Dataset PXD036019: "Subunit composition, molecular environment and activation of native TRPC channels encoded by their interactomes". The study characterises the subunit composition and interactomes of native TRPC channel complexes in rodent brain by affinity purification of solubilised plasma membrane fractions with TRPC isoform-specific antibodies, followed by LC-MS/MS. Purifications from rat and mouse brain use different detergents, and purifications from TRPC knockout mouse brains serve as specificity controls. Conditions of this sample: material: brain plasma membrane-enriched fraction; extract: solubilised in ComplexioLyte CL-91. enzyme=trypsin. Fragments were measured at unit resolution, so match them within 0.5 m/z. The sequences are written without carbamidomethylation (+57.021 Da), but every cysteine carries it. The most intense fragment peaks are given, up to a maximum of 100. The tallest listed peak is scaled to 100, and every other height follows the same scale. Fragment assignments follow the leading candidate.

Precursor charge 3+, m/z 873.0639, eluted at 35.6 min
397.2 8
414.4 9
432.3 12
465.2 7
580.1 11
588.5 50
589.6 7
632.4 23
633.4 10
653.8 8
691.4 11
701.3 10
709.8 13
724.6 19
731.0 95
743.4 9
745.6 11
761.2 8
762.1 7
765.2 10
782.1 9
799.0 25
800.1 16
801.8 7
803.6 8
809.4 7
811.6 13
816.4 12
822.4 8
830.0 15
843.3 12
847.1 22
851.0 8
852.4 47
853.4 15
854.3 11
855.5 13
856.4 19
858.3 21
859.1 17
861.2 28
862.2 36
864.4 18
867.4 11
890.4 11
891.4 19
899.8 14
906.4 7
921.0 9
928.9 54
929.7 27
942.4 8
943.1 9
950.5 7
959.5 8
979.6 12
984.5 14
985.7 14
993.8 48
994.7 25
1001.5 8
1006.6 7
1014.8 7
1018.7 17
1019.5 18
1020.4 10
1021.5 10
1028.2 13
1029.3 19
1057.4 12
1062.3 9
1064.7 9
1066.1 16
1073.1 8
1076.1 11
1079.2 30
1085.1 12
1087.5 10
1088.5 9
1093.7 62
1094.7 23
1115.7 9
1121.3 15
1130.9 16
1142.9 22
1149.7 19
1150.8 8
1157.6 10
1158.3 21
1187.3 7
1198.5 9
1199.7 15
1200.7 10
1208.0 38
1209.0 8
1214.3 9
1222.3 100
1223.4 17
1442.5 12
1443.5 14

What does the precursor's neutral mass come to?
2616.170 Da, obtained as 3 × (m/z − 1.00728).

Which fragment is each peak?
432.3 = y3, 632.4 = y5, 761.2 = y6, 890.4 = y7, 1019.5 = y8, 588.5 = y9^2+, 709.8 = y11^2+, 852.4 = y13^2+, 731.0 = y17^3+, 1199.7 = b10, 864.4 = b14^2+, 928.9 = b15^2+, 993.8 = b16^2+, 1029.3 = b17^2+, 1093.7 = b18^2+, 1222.3 = b20^2+, 1157.6 = b19^2+ or y9-H2O, 633.4 = y5 isotope, 1020.4 = y8 isotope, 1200.7 = b10 isotope

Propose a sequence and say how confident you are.
GLQETQQERENEREEEAEQER
Est. probability: 0.99

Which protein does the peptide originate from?
Neurosecretory protein VGF (Vgf, P20156, Rattus norvegicus), residues 353 to 373.

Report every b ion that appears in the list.
b10, b14, b15, b16, b17, b18 and b20.